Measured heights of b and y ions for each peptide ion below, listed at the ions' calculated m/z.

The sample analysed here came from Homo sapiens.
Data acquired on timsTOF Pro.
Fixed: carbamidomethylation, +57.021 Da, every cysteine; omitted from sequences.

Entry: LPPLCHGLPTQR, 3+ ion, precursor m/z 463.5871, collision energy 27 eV
  589.809  100% = y10(2+)
  968.473  64% = y8
  671.383  61% = y6
  308.197  60% = b3
  501.278  56% = y4
  614.362  52% = y5
  808.442  43% = y7
  775.392  19% = b7

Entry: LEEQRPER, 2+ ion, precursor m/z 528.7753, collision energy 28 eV
  401.214  100% = y3
  656.336  67% = b5
  685.374  62% = y5
  753.389  58% = b6
  882.432  56% = b7

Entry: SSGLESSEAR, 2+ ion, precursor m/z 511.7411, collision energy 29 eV
  549.263  100% = y5
  678.305  50% = y6
  848.411  46% = y8
  791.389  40% = y7
  935.443  31% = y9
  345.177  30% = b4

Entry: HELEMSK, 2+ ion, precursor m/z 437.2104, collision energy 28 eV
  509.235  100% = b4
  640.276  58% = b5
  736.355  44% = y6
  365.185  25% = y3
  607.312  15% = y5

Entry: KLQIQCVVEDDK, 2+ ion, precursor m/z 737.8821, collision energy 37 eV
  1105.519  100% = y9
  969.555  72% = b8
  483.329  70% = b4
  1098.598  70% = b9
  242.186  69% = b2
  704.346  67% = y6
  992.435  67% = y8
  370.245  66% = b3
  1346.662  66% = y11
  262.140  64% = y2
  771.418  59% = b6
  506.209  58% = y4
  605.278  57% = y5
  611.388  49% = b5
  377.167  44% = y3
  1213.625  38% = b10
  1233.578  38% = y10
  864.377  27% = y7
  870.487  9% = b7

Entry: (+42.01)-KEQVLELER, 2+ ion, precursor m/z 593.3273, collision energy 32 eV
  659.372  100% = y5
  758.441  49% = y6
  527.282  47% = b4
  546.288  45% = y4
  886.499  43% = y7
  428.214  31% = b3
  300.155  29% = b2
  1015.542  15% = y8

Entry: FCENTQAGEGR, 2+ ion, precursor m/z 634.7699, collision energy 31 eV
  961.433  100% = y9
  832.391  83% = y8
  489.242  81% = y5
  718.348  75% = y7
  780.298  58% = b6
  418.204  48% = y4
  437.149  48% = b3
  617.300  34% = y6
  308.106  29% = b2
  551.192  28% = b4
  1121.464  23% = y10
  652.240  18% = b5
  1037.399  17% = b9

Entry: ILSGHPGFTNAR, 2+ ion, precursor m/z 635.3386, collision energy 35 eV
  762.389  100% = y7
  608.315  99% = y5
  1043.502  89% = y10
  956.470  70% = y9
  508.288  55% = b5
  899.448  39% = y8
  910.478  32% = b9